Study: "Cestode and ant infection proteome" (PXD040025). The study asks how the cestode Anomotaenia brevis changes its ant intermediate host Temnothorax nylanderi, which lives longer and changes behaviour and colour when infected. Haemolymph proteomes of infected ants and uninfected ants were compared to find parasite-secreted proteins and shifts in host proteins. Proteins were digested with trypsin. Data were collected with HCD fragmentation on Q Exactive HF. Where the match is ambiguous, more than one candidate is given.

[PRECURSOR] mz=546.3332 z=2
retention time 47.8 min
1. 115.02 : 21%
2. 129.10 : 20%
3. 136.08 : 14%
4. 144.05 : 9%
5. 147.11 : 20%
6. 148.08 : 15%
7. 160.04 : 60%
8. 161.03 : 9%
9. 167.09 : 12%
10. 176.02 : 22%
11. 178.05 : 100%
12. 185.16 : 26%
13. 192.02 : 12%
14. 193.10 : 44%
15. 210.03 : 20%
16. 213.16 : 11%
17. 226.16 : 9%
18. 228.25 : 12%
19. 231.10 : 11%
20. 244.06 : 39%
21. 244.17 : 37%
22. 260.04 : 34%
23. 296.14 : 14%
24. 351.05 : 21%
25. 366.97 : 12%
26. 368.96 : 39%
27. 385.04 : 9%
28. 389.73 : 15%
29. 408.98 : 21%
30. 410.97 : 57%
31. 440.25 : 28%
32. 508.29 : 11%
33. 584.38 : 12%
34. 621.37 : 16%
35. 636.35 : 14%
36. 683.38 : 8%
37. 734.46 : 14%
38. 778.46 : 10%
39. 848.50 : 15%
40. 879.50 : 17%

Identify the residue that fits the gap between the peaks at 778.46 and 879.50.
The spacing of 101.04 matches threonine (T), whose residue mass is 101.05.

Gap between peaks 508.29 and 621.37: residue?
For a gap of 113.08, the match is leucine or isoleucine (L/I), with residue mass 113.08.

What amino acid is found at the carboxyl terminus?
Lysine, K.

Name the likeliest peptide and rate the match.
LVTH[+57.0215]LLNPK [fairly high]

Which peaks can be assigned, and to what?
| m/z | ion |
|---|---|
| 244.17 | y2 |
| 440.25 | y7^2+ |
| 185.16 | a2 |
| 129.10 | y1-H2O |
| 147.11 | y1 |
| 879.50 | y7 |
| 621.37 | b5 |
| 848.50 | b7 |
| 389.73 | y6^2+ |
| 734.46 | b6 |
| 584.38 | y5 |
| 213.16 | b2 |
| 508.29 | b4 |
| 778.46 | y6 |
| 226.16 | y2-H2O |

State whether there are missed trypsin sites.
None.